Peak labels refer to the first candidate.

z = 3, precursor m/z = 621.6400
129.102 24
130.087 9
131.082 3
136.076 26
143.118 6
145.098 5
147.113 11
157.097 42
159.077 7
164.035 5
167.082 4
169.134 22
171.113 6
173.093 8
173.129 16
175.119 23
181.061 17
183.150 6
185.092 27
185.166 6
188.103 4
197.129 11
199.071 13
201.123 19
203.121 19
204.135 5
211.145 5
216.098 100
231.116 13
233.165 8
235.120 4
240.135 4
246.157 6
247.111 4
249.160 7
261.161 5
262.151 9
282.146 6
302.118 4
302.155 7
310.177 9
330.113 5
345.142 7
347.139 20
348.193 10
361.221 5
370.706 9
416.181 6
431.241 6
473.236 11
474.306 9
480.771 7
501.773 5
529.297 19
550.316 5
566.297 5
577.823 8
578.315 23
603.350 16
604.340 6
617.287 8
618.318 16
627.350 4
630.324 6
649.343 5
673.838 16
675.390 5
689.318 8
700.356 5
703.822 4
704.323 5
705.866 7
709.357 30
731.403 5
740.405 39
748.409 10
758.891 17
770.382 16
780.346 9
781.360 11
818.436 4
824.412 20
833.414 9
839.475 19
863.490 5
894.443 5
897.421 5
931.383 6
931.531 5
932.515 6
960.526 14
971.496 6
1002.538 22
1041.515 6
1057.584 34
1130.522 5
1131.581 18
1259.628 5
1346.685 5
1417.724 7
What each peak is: 175.119 = y1+ +R, 262.151 = y2+ +S, 361.221 = y3+ +V, 474.306 = y4+ +L, 603.350 = y5+ +E, 740.405 = y6+ +H, 370.706 = y6++, 839.475 = y7+ +V, 1002.538 = y8+ +Y, 501.773 = y8++, 1131.581 = y9+ +E, 566.297 = y9++, 1259.628 = y10+ +Q, 630.324 = y10++, 1346.685 = y11+ +S, 673.838 = y11++, 1417.724 = y12+ +A, 709.357 = y12++, 758.891 = y13++ +V, 824.412 = y14++ +M, 216.098 = b2+ +SQ, 347.139 = b3+ +M, 700.356 = y12-H2O++, 199.071 = b2-NH3+, 330.113 = b3-NH3+, 188.103 = a2+, 302.155 = int(MVA), 345.142 = int(SQE), 416.181 = int(ASQE), 136.076 = Y immonium
Top hit: SQMVASQEYVHELVSR
Match confidence: 99%
Mods: none; Monoisotopic mass: 1861.8992 Da; Precursor error: -0.6 ppm; Matched intensity: 42%; Bond coverage: 14 of 15; Organism: Myxococcus xanthus; Measured neutral mass: 1861.898 Da

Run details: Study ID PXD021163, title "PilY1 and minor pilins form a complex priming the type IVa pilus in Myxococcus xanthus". The specimen is from Myxococcus xanthus DK 1622. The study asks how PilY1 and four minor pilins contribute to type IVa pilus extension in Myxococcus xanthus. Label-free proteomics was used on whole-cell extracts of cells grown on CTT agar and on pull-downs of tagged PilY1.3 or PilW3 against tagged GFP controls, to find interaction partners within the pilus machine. Sample details: strain: DK1622 derivative. Digestion of the proteins employed trypsin. Which instrument? Q Exactive.